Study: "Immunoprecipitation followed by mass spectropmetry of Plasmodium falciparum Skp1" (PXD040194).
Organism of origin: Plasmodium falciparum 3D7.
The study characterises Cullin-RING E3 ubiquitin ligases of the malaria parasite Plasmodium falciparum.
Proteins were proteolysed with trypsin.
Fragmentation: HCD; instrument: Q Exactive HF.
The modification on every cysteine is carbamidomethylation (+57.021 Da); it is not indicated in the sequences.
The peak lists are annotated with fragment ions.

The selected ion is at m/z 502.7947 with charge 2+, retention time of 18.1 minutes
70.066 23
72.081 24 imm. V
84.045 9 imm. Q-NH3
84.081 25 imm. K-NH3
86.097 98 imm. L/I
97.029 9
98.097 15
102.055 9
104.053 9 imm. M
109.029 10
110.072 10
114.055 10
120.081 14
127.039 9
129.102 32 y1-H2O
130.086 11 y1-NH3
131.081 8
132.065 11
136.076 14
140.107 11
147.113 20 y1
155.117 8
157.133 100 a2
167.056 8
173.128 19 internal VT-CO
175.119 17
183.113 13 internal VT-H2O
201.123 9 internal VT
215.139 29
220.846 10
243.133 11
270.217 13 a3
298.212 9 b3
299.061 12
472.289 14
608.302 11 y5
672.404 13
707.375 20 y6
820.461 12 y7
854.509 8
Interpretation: ALIVTQTMK
Assignment confidence: 80%
Alternative assignments: none
Observed mass: 1003.575 Da